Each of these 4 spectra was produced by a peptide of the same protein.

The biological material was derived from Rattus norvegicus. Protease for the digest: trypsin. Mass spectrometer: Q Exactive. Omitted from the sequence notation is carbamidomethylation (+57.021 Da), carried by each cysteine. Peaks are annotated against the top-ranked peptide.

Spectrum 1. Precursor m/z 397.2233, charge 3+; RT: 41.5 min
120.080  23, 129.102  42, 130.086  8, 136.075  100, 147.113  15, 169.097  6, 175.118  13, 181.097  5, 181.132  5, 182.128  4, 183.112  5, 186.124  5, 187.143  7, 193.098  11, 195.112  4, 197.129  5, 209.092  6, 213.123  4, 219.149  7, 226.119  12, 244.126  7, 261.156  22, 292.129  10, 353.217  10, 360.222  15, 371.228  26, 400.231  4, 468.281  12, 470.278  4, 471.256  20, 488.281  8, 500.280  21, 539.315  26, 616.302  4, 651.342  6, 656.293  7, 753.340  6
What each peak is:
* 147.113 = y1
* 261.156 = y2
* 360.222 = y3
* 488.281 = y4
* 651.342 = y5
* 371.228 = b3
* 468.281 = b4
* 539.315 = b5
* 129.102 = y1-H2O
* 130.086 = y1-NH3
* 244.126 = y2-NH3
* 471.256 = y4-NH3
* 353.217 = b3-H2O
* 169.097 = internal PA
* 292.129 = internal YQ
* 136.075 = imm Y
Rank 1: KLEPAYQVNK
Est. probability: 0.99

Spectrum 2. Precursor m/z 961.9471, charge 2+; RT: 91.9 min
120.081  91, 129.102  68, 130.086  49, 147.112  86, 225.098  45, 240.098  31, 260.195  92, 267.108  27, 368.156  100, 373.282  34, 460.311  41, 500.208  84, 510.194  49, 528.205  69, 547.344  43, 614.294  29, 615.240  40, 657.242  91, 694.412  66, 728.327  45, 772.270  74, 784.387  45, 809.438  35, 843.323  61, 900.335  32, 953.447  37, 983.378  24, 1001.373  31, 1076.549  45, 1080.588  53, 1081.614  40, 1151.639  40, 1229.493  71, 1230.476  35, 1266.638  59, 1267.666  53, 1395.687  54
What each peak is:
* 147.112 = y1
* 260.195 = y2
* 373.282 = y3
* 460.311 = y4
* 547.344 = y5
* 694.412 = y6
* 809.438 = y7
* 1080.588 = y10
* 1151.639 = y11
* 1266.638 = y12
* 1395.687 = y13
* 528.205 = b5
* 657.242 = b6
* 772.270 = b7
* 843.323 = b8
* 900.335 = b9
* 1001.373 = b10
* 1229.493 = b12
* 615.240 = b12++
* 129.102 = y1-H2O
* 130.086 = y1-NH3
* 510.194 = b5-H2O
* 983.378 = b10-H2O
* 500.208 = a5
* 953.447 = precursor-NH3++
* 225.098 = internal SH
* 267.108 = internal HE
* 120.081 = imm F
Rank 1: TSDSHEDAGTLDFSSLLK
Est. probability: 0.99

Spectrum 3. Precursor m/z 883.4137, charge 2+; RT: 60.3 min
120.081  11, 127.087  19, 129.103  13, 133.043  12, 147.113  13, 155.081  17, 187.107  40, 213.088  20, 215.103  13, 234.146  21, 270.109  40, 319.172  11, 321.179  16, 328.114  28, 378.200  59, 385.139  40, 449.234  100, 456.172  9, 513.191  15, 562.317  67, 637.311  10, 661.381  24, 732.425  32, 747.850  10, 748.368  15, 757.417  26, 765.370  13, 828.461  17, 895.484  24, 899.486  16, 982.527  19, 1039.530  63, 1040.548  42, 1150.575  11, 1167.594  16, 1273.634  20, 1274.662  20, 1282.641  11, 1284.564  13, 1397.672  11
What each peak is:
* 147.113 = y1
* 234.146 = y2
* 321.179 = y3
* 378.200 = y4
* 449.234 = y5
* 562.317 = y6
* 661.381 = y7
* 732.425 = y8
* 895.484 = y9
* 982.527 = y10
* 1039.530 = y11
* 1167.594 = y12
* 1282.641 = y13
* 1397.672 = y14
* 747.850 = y15++
* 215.103 = b2
* 129.103 = y1-H2O
* 1150.575 = y12-NH3
* 187.107 = a2
* 127.087 = internal GP-CO
* 155.081 = internal GP
* 213.088 = internal PD
* 270.109 = internal GPD
* 328.114 = internal PDD
* 385.139 = internal GPDD
* 456.172 = internal PDDQ
* 513.191 = internal PDDQG
Rank 1: DVGPDDQGSYAVIAGSSK
Est. probability: 0.99

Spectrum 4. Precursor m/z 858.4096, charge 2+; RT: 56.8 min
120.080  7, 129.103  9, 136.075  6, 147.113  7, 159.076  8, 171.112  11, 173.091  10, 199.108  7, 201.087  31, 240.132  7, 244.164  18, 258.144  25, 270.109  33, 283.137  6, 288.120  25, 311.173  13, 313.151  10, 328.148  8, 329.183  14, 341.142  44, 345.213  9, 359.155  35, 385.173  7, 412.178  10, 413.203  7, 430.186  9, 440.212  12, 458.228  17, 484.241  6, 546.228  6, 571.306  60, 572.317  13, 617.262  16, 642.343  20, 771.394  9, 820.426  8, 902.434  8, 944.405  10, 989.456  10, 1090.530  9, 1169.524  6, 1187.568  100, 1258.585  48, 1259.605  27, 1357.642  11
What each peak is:
* 147.113 = y1
* 244.164 = y2
* 345.213 = y3
* 571.306 = y5
* 642.343 = y6
* 771.394 = y7
* 902.434 = y8
* 989.456 = y9
* 1090.530 = y10
* 1187.568 = y11
* 1258.585 = y12
* 1357.642 = y13
* 201.087 = b2
* 288.120 = b3
* 359.155 = b4
* 458.228 = b5
* 129.103 = y1-H2O
* 270.109 = b3-H2O
* 341.142 = b4-H2O
* 440.212 = b5-H2O
* 173.091 = a2
* 159.076 = internal SA
* 171.112 = internal AV
* 199.108 = internal PT
* 240.132 = internal SAV-H2O
* 258.144 = internal SAV
* 328.148 = internal PET
* 329.183 = internal SAVA
* 617.262 = internal PTSMEA
Rank 1: AESAVAPTSMEAPETPK
Est. probability: 0.99

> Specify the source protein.
Myosin-binding protein C, cardiac-type (Mybpc3, P56741).

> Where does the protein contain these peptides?
DVGPDDQGSYAVIAGSSK (70-87), AESAVAPTSMEAPETPK (103-119), TSDSHEDAGTLDFSSLLK (287-304), KLEPAYQVNK (369-378).

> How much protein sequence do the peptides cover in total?
The peptides include 63 of the 1274 residues of the protein (5%).